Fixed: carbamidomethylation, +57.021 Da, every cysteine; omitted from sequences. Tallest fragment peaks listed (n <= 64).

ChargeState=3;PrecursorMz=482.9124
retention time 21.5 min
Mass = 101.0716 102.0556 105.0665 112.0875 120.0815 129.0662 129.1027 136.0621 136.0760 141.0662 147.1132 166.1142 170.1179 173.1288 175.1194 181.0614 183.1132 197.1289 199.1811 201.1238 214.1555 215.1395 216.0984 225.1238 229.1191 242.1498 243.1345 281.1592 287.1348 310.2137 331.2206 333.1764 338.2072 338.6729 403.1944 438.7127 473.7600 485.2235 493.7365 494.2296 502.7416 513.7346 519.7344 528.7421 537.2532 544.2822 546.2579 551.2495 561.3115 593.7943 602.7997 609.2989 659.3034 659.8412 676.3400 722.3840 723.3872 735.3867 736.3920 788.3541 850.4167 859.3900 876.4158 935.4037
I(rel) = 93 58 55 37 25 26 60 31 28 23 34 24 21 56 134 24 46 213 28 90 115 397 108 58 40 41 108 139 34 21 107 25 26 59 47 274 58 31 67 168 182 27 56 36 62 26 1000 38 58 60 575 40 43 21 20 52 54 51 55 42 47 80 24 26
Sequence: ELLSQAEDTERR (confidence 0.99)
PTMs: none; Molecular formula: C58H99N19O24; Monoisotopic mass: 1445.7110 Da; Mass error: +3.0 ppm; Explained intensity: 75%; From protein: Tropomyosin-2-like (LOC116295717, A0A6P8I3W1); Residues whose order the peaks leave open: E1-L2, T9-E10
Assignments: 546.2579 [y9(2+)], 602.7997 [y10(2+)], 215.1395 [a2], 438.7127 [y7(2+)], 502.7416 [y8(2+)], 494.2296 [y8-NH3(2+)], 281.1592 [y4(2+)], 175.1194 [y1], 216.0984 [internal SQ], 243.1345 [b2], 331.2206 [y2], 101.0716 [imm(Q)], 201.1238 [internal LS], 859.3900 [y7-NH3], 493.7365 [y8-H2O(2+)], 537.2532 [y9-H2O(2+)], 593.7943 [y10-H2O(2+)], 338.6729 [y5(2+)], 102.0556 [a1], 561.3115 [y4], 225.1238 [b2-H2O], 173.1288 [internal LS-CO], 403.1944 [y6(2+)], 183.1132 [internal LS-H2O], 788.3541 [y6-NH3], 112.0875 [imm(R-NH3)], 287.1348 [internal SQA], 544.2822 [y4-NH3], 338.2072 [b3-H2O], 166.1142 [y2(2+)], 876.4158 [y7], 676.3400 [y5]

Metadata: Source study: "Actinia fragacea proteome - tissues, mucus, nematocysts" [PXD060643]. Sample species: Actinia fragacea. Conditions of this sample: extract: SDT buffer protein extract, trypsin digest. Cleaved with trypsin. Mass spectrometer: Q Exactive HF. Fragmentation method: HCD.